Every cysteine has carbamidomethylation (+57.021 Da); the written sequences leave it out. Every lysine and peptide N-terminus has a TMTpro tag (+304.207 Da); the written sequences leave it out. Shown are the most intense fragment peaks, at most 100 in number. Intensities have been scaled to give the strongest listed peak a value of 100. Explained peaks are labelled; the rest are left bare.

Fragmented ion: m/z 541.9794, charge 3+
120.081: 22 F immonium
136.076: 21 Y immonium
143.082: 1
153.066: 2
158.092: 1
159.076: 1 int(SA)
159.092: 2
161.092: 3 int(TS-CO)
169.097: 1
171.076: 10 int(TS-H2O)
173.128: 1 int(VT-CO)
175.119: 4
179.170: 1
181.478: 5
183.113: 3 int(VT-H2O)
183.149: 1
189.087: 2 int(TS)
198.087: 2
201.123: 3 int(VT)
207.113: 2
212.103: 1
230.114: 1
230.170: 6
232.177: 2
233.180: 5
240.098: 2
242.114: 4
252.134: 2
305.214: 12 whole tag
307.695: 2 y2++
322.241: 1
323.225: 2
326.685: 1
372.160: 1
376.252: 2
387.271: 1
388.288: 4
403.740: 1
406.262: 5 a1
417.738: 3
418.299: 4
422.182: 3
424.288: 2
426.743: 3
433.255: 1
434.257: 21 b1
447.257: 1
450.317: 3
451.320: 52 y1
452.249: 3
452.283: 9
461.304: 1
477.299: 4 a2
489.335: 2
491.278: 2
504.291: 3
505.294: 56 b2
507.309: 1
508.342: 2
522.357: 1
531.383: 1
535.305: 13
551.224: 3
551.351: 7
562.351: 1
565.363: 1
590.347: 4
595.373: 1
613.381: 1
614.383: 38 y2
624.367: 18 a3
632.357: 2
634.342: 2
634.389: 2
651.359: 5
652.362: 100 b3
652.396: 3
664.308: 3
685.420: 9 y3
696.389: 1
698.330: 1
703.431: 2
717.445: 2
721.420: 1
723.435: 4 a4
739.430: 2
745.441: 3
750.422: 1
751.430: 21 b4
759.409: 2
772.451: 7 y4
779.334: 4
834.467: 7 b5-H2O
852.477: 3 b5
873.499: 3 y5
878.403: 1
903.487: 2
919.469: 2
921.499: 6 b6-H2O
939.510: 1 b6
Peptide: EAFVTSAYK, 0.99
Formula: C63[13C]14H120N12[15N]4O21; Intensity explained: 71%; Backbone bonds with an ion: 8 of 8

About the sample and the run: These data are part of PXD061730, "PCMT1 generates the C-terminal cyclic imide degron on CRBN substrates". Species listed for the study: Homo sapiens and Mus musculus. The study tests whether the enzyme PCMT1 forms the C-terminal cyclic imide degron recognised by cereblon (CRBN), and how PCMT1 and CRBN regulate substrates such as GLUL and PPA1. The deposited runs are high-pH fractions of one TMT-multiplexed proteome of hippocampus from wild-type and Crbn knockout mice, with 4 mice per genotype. The sample: run type: fraction series; material: hippocampus; tmt channels: wild type and Crbn knockout mice (4 each); fraction: 14. Digestion was done with trypsin. The instrument in this experiment was Orbitrap Eclipse; ions were fragmented by HCD.